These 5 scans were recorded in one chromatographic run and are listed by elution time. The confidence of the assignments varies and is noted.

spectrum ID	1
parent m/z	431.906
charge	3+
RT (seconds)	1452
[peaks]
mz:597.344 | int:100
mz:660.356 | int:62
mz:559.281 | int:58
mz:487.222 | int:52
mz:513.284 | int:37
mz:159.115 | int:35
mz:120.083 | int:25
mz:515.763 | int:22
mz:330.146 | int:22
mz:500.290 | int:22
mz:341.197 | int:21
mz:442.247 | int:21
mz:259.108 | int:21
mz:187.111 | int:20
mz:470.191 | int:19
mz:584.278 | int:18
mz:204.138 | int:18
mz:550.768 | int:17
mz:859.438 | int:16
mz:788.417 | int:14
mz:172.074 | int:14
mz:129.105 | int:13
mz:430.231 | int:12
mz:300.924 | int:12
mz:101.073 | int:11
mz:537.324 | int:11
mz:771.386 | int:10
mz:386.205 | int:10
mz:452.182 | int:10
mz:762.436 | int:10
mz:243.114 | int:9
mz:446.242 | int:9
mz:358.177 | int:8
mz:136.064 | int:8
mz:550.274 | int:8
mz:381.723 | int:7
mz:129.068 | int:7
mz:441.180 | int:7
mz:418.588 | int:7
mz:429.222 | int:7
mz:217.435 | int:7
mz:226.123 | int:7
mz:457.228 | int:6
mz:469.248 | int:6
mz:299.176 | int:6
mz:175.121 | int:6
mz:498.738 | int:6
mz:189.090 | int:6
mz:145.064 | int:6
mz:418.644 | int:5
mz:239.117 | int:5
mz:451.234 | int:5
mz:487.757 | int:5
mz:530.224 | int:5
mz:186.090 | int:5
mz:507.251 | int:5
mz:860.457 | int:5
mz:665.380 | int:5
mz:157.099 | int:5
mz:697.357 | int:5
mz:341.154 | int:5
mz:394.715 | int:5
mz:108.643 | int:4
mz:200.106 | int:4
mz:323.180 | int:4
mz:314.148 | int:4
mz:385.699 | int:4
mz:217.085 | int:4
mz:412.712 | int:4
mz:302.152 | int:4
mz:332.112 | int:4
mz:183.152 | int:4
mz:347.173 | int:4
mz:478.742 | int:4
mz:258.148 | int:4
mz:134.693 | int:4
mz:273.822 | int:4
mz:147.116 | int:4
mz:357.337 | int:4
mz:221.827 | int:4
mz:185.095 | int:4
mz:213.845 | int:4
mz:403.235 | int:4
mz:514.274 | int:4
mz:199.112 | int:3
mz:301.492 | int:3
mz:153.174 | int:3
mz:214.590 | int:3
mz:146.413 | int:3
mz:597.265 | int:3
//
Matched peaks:
| m/z | ion |
|---|---|
| 147.12 | y1 |
| 403.24 | y3 |
| 500.29 | y4 |
| 597.34 | y5 |
| 299.18 | y5^2+ |
| 487.22 | b4 |
| 584.28 | b5 |
| 697.36 | b6 |
| 446.24 | b8^2+ |
| 129.11 | y1-18 |
| 258.15 | y2-17 |
| 386.21 | y3-17 |
| 226.12 | b2-18 |
| 341.15 | b3-18 |
| 470.19 | b4-17 |
| 451.23 | internal PPQQ |
| 101.07 | Q immonium |
Ranking: {"KDDQPLPPQQK": 0.99}
Explained intensity: 28%
Cleavages seen: 6 of 10
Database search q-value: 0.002
Source protein: DUF1456 domain-containing protein (BTBSAS_50117, A0A1D2LB35)
Species: Brochothrix thermosphacta
Measured neutral mass: 1292.696 Da

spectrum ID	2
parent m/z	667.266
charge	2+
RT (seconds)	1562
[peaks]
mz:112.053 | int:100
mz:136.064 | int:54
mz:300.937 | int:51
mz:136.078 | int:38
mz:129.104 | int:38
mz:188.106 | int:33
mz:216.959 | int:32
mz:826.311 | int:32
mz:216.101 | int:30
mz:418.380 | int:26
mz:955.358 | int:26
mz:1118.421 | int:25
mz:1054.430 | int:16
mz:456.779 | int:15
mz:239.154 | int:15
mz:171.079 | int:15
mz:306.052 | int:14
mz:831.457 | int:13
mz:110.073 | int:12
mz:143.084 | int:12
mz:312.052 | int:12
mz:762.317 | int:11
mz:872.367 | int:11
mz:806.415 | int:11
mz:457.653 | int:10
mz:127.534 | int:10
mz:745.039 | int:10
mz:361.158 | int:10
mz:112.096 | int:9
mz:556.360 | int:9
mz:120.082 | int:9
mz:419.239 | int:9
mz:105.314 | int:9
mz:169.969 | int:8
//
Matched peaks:
| m/z | ion |
|---|---|
| 826.31 | y7 |
| 955.36 | y8 |
| 1118.42 | y9 |
| 216.10 | b2 |
| 361.16 | b3-18 |
| 188.11 | a2 |
| 136.08 | Y immonium |
Ranking: {"NTYEGMDDM(+15.99)NK": 0.50, "NTYEGM(+15.99)DDMNK": 0.40}
Measured neutral mass: 1332.517 Da

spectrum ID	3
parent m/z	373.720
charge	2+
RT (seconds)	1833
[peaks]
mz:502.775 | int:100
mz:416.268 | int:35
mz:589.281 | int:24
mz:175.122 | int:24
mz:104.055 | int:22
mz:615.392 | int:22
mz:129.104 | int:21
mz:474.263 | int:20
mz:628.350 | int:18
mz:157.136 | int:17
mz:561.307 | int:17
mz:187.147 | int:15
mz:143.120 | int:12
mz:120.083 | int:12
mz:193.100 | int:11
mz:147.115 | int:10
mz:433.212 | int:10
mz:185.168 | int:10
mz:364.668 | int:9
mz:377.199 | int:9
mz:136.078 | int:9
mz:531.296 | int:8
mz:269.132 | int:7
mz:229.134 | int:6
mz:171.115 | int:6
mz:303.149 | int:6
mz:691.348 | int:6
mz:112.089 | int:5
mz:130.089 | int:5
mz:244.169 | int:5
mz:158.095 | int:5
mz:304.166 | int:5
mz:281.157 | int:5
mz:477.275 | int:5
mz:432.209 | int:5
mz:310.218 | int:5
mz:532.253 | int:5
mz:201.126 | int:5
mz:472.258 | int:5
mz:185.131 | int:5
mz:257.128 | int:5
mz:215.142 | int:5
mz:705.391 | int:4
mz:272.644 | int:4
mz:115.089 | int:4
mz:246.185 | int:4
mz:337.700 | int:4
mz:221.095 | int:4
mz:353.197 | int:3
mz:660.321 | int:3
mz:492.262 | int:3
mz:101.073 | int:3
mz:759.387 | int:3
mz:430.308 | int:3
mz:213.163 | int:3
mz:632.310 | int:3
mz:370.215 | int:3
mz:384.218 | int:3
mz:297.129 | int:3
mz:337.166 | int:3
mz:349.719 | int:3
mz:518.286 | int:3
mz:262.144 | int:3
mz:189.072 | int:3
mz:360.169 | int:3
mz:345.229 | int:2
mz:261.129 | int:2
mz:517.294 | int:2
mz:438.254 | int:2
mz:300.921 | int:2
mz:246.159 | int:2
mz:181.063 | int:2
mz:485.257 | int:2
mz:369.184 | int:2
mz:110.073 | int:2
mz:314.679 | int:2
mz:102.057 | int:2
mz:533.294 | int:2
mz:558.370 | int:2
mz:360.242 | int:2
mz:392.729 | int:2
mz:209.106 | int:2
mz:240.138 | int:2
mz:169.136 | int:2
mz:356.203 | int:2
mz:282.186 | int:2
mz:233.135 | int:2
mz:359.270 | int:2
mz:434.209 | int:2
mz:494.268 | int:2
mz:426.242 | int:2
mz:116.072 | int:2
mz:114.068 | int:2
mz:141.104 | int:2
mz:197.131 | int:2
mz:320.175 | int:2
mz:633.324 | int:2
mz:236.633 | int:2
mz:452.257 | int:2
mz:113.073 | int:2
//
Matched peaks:
| m/z | ion |
|---|---|
| 147.12 | y1 |
| 246.19 | y2 |
| 359.27 | y3 |
| 430.31 | y4 |
| 558.37 | y5 |
| 615.39 | y6 |
| 189.07 | b2 |
| 129.10 | y1-18 |
| 130.09 | y1-17 |
| 101.07 | Q immonium |
| 104.06 | M immonium |
Ranking: {"MGQALVK": 0.90}
Explained intensity: 14%
Cleavages seen: 6 of 6
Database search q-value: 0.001
Source protein: Elongation factor G (fusA, A0A1D2JVD7)
Species: Brochothrix thermosphacta
Measured neutral mass: 745.425 Da

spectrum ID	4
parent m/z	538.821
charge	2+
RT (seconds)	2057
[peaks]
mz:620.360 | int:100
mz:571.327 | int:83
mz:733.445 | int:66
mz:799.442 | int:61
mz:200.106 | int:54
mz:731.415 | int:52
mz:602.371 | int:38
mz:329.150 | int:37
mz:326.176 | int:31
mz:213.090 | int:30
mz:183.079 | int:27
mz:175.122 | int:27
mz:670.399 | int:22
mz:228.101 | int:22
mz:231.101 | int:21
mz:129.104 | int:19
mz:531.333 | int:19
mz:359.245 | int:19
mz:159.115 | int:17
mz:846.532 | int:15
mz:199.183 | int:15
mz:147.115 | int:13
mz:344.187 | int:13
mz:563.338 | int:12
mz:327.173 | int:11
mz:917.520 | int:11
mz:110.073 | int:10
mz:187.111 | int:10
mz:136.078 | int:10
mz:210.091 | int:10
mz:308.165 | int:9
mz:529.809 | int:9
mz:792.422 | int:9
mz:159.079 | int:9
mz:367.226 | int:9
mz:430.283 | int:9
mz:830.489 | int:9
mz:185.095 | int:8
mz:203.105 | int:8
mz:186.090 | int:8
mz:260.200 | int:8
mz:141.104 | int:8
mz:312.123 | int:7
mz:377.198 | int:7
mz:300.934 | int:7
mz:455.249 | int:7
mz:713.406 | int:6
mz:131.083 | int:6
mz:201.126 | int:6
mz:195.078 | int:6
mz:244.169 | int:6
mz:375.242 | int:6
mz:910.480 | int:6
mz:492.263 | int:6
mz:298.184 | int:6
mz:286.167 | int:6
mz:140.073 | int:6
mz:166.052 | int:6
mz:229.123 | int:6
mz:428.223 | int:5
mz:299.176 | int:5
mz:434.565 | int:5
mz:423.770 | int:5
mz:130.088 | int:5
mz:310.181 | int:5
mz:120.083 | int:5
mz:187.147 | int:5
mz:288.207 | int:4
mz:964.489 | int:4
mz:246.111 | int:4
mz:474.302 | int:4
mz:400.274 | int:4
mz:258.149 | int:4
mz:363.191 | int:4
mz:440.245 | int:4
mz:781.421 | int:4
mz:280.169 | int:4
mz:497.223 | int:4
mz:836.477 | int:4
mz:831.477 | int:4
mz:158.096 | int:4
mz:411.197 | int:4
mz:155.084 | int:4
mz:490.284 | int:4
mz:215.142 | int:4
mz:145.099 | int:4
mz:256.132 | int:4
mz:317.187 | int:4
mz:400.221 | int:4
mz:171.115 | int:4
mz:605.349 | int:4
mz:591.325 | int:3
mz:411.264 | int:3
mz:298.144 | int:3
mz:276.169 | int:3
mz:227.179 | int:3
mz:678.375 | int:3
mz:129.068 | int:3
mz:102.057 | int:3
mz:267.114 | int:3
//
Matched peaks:
| m/z | ion |
|---|---|
| 147.12 | y1 |
| 244.17 | y2 |
| 400.27 | y3 |
| 563.34 | y4 |
| 620.36 | y5 |
| 733.45 | y6 |
| 367.23 | y6^2+ |
| 846.53 | y7 |
| 423.77 | y7^2+ |
| 231.10 | b2 |
| 344.19 | b3 |
| 129.10 | y1-18 |
| 130.09 | y1-17 |
| 213.09 | b2-18 |
| 326.18 | b3-18 |
| 102.06 | a1 |
| 203.11 | a2 |
| 529.81 | prec-18^2+ |
| 377.20 | internal GYR |
| 490.28 | internal IGYR |
| 136.08 | Y immonium |
Ranking: {"ETIIGYRPK": 0.90}
Explained intensity: 31%
Cleavages seen: 7 of 8
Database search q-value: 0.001
Source protein: Thioredoxin (trxA, A0A1D2K295)
Species: Brochothrix thermosphacta
Measured neutral mass: 1075.627 Da
Probable co-eluting peptide: ASSVEATAAIR [z=2] - b2 159.08, y1 175.12, b3 246.11, y2 288.21, y3 359.25, y4 430.28, y5 531.33, y6 602.37, y7 731.42, y8 830.49, y9 917.52

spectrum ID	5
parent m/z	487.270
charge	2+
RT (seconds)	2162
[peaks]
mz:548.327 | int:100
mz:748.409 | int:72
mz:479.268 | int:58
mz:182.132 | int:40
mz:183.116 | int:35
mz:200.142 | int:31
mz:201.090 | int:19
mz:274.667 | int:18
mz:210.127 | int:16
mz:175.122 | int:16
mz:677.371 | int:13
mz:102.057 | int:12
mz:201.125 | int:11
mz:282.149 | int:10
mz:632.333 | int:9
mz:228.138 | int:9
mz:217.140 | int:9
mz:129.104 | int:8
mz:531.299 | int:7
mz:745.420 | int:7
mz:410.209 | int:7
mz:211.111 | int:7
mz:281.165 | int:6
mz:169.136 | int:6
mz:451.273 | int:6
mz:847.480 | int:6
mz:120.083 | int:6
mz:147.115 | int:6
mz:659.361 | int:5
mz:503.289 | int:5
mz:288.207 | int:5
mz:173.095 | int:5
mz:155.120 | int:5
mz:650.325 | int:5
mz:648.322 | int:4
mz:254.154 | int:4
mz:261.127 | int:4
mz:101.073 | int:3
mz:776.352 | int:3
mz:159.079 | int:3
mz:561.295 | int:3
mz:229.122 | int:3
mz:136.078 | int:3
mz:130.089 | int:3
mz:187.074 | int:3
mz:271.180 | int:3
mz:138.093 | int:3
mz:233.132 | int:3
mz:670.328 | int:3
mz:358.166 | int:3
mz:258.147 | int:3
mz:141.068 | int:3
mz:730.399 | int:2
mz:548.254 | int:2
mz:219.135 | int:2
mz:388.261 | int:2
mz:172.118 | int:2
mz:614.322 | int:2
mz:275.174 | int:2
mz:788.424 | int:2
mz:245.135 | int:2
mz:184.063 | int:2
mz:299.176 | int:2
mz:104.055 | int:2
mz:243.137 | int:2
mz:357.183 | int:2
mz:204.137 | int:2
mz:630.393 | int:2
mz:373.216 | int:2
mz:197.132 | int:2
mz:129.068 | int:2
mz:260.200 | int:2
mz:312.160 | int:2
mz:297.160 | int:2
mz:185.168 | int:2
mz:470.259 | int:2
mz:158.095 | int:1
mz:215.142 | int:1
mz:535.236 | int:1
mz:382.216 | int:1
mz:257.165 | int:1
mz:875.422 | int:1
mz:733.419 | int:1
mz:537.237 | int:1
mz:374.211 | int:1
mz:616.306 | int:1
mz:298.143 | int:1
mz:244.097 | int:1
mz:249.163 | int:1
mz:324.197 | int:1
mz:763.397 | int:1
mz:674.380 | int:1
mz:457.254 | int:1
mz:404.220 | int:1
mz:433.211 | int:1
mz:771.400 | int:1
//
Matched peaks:
| m/z | ion |
|---|---|
| 147.12 | y1 |
| 275.17 | y2 |
| 388.26 | y3 |
| 503.29 | y4 |
| 632.33 | y5 |
| 745.42 | y6 |
| 373.22 | y6^2+ |
| 229.12 | b2 |
| 129.10 | y1-18 |
| 130.09 | y1-17 |
| 257.17 | y2-18 |
| 258.15 | y2-17 |
| 614.32 | y5-18 |
| 211.11 | b2-18 |
| 324.20 | b3-18 |
| 102.06 | a1 |
| 201.13 | a2 |
| 101.07 | Q immonium |
Ranking: {"EVIEDLQK": 0.90}
Explained intensity: 12%
Cleavages seen: 6 of 7
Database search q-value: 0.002
Source protein: Regulatory protein RecX (recX, A0A1D2LFK7)
Species: Brochothrix thermosphacta
Measured neutral mass: 972.525 Da

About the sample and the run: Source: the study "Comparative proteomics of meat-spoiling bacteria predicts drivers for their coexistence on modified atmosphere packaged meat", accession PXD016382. Conditions of this sample: material: bacterial cells; medium: meat simulation medium; time: exponential growth phase. Proteolysis: trypsin. How were the spectra acquired? On Q Exactive HF-X, using HCD.